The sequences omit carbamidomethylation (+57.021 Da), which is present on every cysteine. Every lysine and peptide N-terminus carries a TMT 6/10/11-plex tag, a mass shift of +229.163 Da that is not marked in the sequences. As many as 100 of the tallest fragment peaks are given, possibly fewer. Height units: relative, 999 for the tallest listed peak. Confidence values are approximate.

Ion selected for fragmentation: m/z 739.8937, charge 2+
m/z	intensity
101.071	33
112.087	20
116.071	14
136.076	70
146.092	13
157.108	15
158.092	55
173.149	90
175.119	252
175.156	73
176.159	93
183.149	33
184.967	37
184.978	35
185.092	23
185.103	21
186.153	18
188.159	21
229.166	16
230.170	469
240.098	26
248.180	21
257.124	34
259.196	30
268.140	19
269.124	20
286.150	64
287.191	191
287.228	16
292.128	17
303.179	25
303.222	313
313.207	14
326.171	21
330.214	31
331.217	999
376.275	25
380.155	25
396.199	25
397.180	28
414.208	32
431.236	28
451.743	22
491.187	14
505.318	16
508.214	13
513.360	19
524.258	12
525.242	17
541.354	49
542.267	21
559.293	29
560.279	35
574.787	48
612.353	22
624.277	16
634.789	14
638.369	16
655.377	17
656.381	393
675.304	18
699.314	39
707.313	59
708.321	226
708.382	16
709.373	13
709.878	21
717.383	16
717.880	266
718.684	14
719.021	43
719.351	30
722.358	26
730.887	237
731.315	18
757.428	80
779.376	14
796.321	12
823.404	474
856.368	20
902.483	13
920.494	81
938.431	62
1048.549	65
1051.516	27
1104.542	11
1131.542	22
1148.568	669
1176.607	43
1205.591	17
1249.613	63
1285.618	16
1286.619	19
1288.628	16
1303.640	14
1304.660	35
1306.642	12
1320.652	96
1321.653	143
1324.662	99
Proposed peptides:
1. TPLDTYQQQR | confident
Precursor mass error: +0.0 ppm; Bond coverage: 9 of 9; Species: Oceanidesulfovibrio marinus; Residues whose order the peaks leave open: none
Fragment annotation: 175.119 = y1; 303.179 = y2; 431.236 = y3; 559.293 = y4; 722.358 = y5; 823.404 = y6; 938.431 = y7; 1051.516 = y8; 1148.568 = y9; 574.787 = y9 2+; 331.217 = b1; 541.354 = b3; 656.381 = b4; 757.428 = b5; 920.494 = b6; 1048.549 = b7; 1176.607 = b8; 1304.660 = b9; 157.108 = y1-H2O; 158.092 = y1-NH3; 286.150 = y2-NH3; 414.208 = y3-NH3; 542.267 = y4-NH3; 1131.542 = y9-NH3; 638.369 = b4-H2O; 902.483 = b6-H2O; 303.222 = a1; 513.360 = a3; 730.887 = parent-H2O 2+; 257.124 = internal QQ; 292.128 = internal YQ; 326.171 = internal PLD; 101.071 = Q immonium; 112.087 = R-NH3 immonium; 136.076 = Y immonium; 230.170 = tag ion

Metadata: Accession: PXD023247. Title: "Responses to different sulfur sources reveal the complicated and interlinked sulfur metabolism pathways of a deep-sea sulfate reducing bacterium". Sample source (organism): Oceanidesulfovibrio marinus. Digestion enzyme: trypsin. How were the spectra acquired? On Q Exactive Plus, using HCD.